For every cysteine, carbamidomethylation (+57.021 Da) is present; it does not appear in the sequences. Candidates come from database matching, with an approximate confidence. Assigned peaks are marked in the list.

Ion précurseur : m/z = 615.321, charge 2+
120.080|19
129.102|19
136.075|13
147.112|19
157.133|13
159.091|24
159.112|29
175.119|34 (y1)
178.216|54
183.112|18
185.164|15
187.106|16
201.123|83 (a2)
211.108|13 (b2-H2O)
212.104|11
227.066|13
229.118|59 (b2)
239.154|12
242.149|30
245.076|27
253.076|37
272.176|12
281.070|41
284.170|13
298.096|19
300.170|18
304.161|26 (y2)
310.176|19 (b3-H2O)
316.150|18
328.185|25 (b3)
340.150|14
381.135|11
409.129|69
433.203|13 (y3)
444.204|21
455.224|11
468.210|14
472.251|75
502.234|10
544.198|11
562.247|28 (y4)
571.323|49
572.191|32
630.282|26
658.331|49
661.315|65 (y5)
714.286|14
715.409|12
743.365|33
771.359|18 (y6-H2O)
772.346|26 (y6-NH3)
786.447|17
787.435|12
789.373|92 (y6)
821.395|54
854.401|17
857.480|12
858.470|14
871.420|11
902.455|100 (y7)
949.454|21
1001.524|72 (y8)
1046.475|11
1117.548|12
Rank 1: EVVLQVEEER (0.99)
PTMs: none; Molecular formula: C52H88N14O20; Calculated monoisotopic mass: 1228.6299 Da; Matched intensity: 37%; Bond coverage: 8 of 9; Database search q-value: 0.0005; Order not shown by the fragments: E1-V2
Likely co-fragmented peptide: EDLQLWCHK/2 at m/z 614.79, with y1 (147.11); b2 (245.08); y2 (284.17); y3 (444.20); y4 (630.28); y5 (743.37); y6 (871.42)

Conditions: The biological material was derived from Homo sapiens. Recorded for this sample: material: retinal pigment epithelium, organelle-enriched fraction; clinical group: no AMD (Minnesota Grading System stage 1). Digestion was done with trypsin. What were the spectra measured on? Orbitrap Fusion Lumos.